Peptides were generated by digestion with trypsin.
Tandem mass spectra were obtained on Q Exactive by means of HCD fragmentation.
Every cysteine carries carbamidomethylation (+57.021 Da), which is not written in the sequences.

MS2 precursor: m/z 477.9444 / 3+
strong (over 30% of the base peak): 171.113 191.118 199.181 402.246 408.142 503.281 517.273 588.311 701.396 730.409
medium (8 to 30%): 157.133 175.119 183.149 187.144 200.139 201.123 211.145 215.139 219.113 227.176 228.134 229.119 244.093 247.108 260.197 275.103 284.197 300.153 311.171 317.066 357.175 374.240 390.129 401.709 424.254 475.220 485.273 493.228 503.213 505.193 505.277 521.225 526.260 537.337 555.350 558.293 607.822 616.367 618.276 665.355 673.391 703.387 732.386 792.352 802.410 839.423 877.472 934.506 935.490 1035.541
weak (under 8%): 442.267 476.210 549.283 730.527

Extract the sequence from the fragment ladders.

In neutral form, the 3+ precursor at m/z 477.9444 has a mass of 1430.811 Da.

y ladder as read from the C-terminus, with water plus a proton (19.018) as the base:
y2 260.197: +241.179 = a gap, perhaps K + L/I
y3 374.240: +114.043 = N
y4 503.281: +129.041 = E
y5 616.367: +113.086 = L/I
y6 673.391: +57.024 = G
y7 730.409: +57.018 = G
y8 877.472: +147.063 = F
y9 934.506: +57.034 = G
y10 1035.541: +101.035 = T
What remains between the final y ion and the whole peptide (MH+)? 396.28 = a gap of unknown composition

The b series goes from the N-terminus, and its starting value is a proton (1.007):
b2 171.113: +170.106 = a gap, perhaps A + V, or G + L/I
b3 284.197: +113.084 = L/I
b(n) 555.350: +271.153 = a gap of unknown composition

Between the cleavages of b 284.197 and y 1035.541, by the precursor mass: 113.09 = L/I

From these steps alone: [170.106]LLTGFGGLEN[241.179]. I and L are not distinguished.

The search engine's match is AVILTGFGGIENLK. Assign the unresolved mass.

170.106 = AV (calculated 170.106)
241.179 = LK (calculated 241.179)
The peptide's calculated mass is 1430.813 Da.

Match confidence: very high, 99%
Marked peaks:
b2: 171.11
internal-GGI: 228.13
y2: 260.20
b3: 284.20
internal-GIE: 300.15
internal-IEN: 357.18
y3: 374.24
y4-H2O: 485.27
y4: 503.28
b6-H2O: 537.34
b6: 555.35
y5: 616.37
y6: 673.39
y7: 730.41
y8: 877.47
y9: 934.51
y10: 1035.54
Another precursor seems to contribute: EYDIPIIADGGIR, charge 3, m/z 477.92; its peaks: y1 175.12, y4 402.25, b3 408.14, y5 517.27, b4 521.23, y6 588.31, b5 618.28, y7 701.40